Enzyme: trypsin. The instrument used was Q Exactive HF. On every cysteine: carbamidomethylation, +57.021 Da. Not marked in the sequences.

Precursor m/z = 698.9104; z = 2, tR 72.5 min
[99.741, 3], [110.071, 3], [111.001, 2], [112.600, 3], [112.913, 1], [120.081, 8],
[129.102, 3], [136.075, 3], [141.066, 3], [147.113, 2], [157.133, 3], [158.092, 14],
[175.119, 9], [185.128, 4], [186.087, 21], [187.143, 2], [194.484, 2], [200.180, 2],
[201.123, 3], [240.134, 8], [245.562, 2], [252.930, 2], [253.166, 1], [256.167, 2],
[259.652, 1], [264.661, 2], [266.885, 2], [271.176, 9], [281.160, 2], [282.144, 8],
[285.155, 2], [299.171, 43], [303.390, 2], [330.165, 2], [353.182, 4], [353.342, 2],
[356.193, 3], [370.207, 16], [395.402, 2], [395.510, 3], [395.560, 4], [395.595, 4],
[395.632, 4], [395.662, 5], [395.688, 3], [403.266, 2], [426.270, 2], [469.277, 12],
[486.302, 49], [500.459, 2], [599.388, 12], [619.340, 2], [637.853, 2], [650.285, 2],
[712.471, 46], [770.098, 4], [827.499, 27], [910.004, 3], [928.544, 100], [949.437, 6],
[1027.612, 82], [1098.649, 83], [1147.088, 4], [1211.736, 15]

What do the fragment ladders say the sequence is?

The precursor ion (m/z 698.9104, charge 2+) has a neutral mass of 1395.806 Da.

y series from the C-terminal end, starting value H2O + H+ (19.018):
y1 175.119: +156.101 = R
y(n) 486.302: +311.183 = an unresolved gap
y(n) 599.388: +113.086 = L/I
y(n) 712.471: +113.083 = L/I
y(n) 827.499: +115.028 = D
y(n) 928.544: +101.045 = T
y(n) 1027.612: +99.068 = V
y(n) 1098.649: +71.037 = A
y(n) 1211.736: +113.087 = L/I
Step from the last y ion to MH+: 185.08 = tentatively A + N, or G + Q, order unknown

The b series goes from the N-terminus, and its starting value is a proton (1.007):
b2 186.087: +185.080 = tentatively A + N, or G + Q, order unknown
b3 299.171: +113.084 = L/I
b4 370.207: +71.036 = A
b5 469.277: +99.070 = V

The steps fix <185.080>LAVTDLL<311.183>R, where a mass stands for residues that they leave open. L is written for L/I.

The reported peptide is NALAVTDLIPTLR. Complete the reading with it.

185.080 Da is NA, whose residues add up to 185.080.
311.183 Da is PTL, whose residues add up to 311.185.
Whole peptide: calculated 1395.809 Da, measured 1395.806.

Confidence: almost certain, 99%
Identified fragments: int(AL-CO) = 157.133, a2 = 158.092, y1 = 175.119, int(AL) = 185.128, b2 = 186.087, int(VT) = 201.123, int(ALA) = 256.167, a3 = 271.176, b3-H2O = 281.160, b3-NH3 = 282.144, b3 = 299.171, int(TDL) = 330.165, b4-NH3 = 353.182, b4 = 370.207, b5 = 469.277, y4 = 486.302, y5 = 599.388, y6 = 712.471, y7 = 827.499, y8 = 928.544, y9 = 1027.612, y10 = 1098.649, y11 = 1211.736